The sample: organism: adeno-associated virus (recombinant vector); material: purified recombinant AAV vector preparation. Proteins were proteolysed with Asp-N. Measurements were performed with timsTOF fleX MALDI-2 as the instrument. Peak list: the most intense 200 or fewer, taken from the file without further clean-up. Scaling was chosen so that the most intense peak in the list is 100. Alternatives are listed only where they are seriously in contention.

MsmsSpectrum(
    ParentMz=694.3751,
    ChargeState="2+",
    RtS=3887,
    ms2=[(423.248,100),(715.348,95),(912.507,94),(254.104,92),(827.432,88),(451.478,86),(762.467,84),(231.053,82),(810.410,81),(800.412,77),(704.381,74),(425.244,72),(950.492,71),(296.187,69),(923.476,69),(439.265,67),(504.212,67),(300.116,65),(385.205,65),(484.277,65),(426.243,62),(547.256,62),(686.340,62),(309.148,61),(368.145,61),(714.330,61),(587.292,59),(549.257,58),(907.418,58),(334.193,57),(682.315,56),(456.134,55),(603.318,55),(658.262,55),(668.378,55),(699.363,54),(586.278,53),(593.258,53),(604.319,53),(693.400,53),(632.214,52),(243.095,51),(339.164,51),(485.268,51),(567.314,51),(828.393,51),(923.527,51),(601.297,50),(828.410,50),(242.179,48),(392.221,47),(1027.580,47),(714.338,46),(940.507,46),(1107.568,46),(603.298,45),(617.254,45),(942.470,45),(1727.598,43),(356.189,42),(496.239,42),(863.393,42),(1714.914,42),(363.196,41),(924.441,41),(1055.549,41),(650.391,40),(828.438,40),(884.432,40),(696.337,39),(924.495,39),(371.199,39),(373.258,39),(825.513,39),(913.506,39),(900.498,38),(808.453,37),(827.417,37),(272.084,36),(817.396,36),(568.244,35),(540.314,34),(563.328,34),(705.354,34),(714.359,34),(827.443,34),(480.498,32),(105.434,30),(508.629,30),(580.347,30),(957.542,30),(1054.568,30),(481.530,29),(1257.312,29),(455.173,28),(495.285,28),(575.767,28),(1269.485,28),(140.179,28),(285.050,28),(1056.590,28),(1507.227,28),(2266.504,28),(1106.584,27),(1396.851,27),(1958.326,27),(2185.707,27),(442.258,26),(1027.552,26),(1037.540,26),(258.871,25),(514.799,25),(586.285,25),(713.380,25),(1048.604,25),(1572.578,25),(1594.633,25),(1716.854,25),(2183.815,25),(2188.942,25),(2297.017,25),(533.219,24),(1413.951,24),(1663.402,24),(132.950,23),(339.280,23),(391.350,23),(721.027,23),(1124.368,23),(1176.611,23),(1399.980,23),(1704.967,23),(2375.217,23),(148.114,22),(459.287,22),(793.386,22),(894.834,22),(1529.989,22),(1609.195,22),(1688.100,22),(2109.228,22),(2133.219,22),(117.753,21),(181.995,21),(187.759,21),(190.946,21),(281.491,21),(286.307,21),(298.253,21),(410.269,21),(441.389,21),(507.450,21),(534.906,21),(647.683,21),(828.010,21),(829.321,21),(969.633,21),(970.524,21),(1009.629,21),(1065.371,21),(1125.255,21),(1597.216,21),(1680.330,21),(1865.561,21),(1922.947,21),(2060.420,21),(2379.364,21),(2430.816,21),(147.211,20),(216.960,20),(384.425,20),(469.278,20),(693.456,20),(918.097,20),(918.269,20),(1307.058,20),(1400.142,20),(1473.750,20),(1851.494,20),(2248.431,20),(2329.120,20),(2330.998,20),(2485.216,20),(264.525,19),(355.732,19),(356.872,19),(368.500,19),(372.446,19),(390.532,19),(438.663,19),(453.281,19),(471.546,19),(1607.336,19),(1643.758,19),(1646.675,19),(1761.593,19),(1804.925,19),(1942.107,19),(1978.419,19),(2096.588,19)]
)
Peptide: DDLKNQILNLTT
Confidence: 0.90
Formula: C59H102N16O22
Mass error: +0.1 ppm
Matched intensity: 11%
Bond coverage: 5 of 11
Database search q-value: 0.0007
Observed mass: 1386.736 Da
Assignments: 334.193 [y(3)] | 586.278 [b(5)] | 714.338 [b(6)] | 827.432 [b(7)] | 940.507 [b(8)] | 1054.568 [b(9)] | 1027.580 [y(9)-NH3] | 696.337 [b(6)-H2O] | 810.410 [b(7)-NH3] | 923.476 [b(8)-NH3] | 1037.540 [b(9)-NH3] | 686.340 [a(6)] | 912.507 [a(8)] | 913.506 [a(8) isotope]